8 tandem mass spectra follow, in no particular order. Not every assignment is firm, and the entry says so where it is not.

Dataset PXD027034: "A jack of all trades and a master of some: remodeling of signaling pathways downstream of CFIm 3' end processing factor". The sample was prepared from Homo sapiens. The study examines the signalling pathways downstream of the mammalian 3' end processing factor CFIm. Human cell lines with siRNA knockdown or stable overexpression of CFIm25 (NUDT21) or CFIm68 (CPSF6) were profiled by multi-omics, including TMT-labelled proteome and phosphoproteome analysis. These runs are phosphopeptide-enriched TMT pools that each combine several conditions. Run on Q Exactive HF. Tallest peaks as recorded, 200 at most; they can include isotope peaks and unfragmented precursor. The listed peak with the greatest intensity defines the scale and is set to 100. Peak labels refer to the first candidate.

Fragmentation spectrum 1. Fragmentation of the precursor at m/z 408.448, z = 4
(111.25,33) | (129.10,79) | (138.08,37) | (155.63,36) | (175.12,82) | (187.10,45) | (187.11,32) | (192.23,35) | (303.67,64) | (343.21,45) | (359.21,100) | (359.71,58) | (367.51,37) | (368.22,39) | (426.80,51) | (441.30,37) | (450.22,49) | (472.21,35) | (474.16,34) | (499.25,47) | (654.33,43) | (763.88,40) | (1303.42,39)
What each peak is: no ion series assigned
Potential peptides: none found

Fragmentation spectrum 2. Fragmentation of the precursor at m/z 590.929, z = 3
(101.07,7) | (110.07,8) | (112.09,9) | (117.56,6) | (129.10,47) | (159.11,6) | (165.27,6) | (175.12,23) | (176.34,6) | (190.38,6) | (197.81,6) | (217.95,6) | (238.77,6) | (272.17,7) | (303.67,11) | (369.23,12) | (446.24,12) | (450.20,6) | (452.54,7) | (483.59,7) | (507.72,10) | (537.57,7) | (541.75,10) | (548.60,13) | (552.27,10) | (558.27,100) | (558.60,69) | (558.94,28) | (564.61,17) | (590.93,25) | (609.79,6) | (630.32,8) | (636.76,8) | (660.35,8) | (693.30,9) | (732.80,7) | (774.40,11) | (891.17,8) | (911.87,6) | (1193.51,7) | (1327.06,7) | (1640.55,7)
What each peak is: no ion series assigned
Potential peptides: none found

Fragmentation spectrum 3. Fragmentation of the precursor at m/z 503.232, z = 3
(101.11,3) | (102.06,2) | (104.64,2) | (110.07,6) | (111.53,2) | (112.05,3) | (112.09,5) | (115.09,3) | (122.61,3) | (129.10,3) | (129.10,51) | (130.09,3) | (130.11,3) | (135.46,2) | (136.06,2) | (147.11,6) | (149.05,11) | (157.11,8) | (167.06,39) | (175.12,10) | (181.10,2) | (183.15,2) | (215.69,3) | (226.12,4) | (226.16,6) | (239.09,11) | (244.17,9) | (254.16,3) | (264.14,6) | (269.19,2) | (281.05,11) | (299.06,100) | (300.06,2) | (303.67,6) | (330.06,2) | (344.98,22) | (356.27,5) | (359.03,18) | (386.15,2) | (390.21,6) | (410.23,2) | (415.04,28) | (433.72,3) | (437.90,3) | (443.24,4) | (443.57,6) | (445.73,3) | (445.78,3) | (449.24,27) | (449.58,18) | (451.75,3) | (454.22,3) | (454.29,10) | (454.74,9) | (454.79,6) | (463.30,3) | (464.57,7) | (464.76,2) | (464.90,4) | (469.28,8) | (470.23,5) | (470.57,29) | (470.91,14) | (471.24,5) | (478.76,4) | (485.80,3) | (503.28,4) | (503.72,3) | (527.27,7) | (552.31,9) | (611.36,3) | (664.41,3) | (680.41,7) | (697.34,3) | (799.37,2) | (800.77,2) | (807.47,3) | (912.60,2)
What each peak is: no ion series assigned
Potential peptides: not identified

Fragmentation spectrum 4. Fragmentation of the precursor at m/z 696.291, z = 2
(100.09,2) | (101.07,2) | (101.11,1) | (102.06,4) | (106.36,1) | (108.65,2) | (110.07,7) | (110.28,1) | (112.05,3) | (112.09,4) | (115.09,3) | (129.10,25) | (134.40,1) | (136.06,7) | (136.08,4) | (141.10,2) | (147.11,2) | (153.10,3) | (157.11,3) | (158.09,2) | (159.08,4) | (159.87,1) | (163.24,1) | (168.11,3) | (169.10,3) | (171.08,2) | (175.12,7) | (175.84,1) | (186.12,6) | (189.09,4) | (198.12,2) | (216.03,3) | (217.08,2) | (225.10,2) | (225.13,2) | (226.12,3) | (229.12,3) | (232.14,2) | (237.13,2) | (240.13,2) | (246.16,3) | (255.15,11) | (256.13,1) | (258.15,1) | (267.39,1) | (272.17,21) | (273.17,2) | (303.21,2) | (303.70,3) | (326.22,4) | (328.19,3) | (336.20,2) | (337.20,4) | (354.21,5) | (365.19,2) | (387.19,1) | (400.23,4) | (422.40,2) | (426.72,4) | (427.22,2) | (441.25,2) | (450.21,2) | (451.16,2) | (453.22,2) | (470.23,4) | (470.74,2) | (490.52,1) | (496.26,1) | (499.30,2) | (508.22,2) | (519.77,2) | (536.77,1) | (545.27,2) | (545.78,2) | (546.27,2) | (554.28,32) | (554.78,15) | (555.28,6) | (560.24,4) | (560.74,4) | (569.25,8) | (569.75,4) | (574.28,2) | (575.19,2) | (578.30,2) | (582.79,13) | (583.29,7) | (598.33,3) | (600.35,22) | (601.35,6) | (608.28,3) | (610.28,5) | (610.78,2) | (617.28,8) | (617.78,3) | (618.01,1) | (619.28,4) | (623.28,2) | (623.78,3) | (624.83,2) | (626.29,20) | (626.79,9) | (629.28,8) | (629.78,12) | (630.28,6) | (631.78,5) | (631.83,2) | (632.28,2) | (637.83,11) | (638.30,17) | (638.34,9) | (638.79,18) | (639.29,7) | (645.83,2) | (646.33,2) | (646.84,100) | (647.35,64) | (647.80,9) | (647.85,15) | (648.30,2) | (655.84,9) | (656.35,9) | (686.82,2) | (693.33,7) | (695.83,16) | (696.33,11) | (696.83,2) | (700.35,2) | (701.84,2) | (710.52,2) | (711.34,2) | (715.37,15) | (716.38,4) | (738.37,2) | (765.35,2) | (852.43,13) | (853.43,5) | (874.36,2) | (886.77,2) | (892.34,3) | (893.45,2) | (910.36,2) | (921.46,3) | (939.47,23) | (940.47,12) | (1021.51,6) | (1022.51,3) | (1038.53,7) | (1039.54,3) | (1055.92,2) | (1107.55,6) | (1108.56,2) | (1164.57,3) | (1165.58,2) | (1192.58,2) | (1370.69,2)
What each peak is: no ion series assigned
Potential peptides: not identified

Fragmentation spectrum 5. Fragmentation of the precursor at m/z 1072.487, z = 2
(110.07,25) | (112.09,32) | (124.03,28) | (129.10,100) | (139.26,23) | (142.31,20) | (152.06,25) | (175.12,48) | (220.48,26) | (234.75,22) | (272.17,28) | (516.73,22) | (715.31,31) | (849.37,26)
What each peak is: no ion series assigned
Potential peptides: no reliable match

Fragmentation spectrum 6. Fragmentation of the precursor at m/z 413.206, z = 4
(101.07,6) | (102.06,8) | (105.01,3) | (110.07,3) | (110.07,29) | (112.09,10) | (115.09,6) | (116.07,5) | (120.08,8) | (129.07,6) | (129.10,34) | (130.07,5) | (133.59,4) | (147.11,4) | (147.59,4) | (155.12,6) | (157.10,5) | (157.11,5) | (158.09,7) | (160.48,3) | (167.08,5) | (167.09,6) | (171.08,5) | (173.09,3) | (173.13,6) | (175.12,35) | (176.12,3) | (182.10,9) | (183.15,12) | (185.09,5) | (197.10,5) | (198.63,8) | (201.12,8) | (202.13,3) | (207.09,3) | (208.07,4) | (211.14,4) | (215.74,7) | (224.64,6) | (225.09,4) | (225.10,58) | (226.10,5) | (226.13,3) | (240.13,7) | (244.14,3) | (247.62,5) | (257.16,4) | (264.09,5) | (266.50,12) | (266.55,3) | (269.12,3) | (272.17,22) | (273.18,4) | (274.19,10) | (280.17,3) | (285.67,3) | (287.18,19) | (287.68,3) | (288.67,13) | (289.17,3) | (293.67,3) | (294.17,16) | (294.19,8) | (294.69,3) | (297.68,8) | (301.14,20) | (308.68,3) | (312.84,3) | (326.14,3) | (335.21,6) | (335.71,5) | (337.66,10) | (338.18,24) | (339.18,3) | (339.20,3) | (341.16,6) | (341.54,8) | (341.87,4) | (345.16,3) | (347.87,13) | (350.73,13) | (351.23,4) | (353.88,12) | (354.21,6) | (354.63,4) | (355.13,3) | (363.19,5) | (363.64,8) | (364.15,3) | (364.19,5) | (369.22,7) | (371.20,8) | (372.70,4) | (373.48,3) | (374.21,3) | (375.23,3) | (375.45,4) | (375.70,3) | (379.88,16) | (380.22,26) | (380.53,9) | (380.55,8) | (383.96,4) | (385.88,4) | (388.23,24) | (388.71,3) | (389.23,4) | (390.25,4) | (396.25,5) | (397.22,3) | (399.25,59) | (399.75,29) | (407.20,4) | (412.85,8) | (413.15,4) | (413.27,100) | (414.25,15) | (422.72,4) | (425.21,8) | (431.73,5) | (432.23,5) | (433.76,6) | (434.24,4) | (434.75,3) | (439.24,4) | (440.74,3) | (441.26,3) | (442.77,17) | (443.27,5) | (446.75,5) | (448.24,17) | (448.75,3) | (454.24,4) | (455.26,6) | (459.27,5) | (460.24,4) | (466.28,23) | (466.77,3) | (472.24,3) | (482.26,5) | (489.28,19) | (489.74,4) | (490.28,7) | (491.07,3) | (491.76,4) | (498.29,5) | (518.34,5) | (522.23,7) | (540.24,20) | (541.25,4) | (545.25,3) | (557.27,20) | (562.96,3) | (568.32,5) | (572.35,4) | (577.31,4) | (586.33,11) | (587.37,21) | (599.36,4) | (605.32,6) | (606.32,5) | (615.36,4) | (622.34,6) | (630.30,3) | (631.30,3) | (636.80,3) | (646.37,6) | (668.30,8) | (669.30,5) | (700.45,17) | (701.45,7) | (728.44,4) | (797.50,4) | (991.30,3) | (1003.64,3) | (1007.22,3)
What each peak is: 147.11 (y1 +K), 518.34 (y4 +SKR), 448.24 (y7++ +PLS[+79.9663]), 491.76 (y8++ +S), 225.10 (b2 +SH), 338.18 (b3 +I), 425.21 (b4 +S), 540.24 (b5 +D), 668.30 (b6 +Q), 129.10 (y1-H2O), 587.37 (y5-H3PO4), 294.19 (y5-H3PO4++), 700.45 (y6-H3PO4), 350.73 (y6-H3PO4++), 797.50 (y7-H3PO4), 399.25 (y7-H3PO4++), 439.24 (y7-H2O++), 442.77 (y8-H3PO4++), 207.09 (b2-H2O), 407.20 (b4-H2O), 522.23 (b5-H2O), 326.14 (b6-NH3++), 197.10 (a2), 397.22 (a4), 388.71 (precursor-H3PO4++++), 101.07 (Imm-Q), 110.07 (Imm-H), 112.09 (Imm-R-NH3), 226.10 (b2 isotope), 294.69 (y5-H3PO4++ isotope), 339.18 (b3 isotope), 351.23 (y6-H3PO4++ isotope), 399.75 (y7-H3PO4++ isotope), 443.27 (y8-H3PO4++ isotope), 448.75 (y7++ isotope), 541.25 (b5 isotope), 669.30 (b6 isotope), 701.45 (y6-H3PO4 isotope)
Potential peptides:
1. SHISDQSPLS[+79.9663]SKRK (confidence 85%)
2. SHISDQSPLSS[+79.9663]KRK (confidence 15%)
Same sequence; the site is what is uncertain.
PTMs: phosphorylation on S10; Explained intensity: 32%; Backbone bonds with an ion: 8 of 13

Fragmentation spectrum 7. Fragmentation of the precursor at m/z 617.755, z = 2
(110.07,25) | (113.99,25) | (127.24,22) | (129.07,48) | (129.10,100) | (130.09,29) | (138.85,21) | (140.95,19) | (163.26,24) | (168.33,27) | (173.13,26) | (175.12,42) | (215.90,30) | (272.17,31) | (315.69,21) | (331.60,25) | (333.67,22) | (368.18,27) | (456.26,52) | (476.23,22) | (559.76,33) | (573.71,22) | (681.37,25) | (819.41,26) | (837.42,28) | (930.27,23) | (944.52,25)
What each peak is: no ion series assigned
Potential peptides: none found

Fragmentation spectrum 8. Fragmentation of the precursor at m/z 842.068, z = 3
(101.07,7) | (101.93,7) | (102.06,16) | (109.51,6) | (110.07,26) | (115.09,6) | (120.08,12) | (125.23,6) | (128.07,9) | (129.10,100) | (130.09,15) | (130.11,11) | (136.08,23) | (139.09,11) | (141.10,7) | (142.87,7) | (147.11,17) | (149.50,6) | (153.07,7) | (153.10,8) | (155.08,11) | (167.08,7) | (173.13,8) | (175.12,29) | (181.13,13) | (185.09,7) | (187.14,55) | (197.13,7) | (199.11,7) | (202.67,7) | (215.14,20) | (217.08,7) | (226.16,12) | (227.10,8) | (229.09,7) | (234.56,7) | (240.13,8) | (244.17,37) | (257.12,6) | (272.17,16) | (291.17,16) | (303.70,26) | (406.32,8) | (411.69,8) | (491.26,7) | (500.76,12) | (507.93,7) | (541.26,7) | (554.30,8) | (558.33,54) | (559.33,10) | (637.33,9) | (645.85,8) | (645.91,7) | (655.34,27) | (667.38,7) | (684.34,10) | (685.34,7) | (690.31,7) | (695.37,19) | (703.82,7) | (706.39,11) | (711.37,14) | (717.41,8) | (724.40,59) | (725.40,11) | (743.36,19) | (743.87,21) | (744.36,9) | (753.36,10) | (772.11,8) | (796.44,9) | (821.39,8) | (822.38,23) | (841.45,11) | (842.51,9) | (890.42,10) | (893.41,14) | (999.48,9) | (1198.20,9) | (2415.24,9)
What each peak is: no ion series assigned
Potential peptides: no reliable match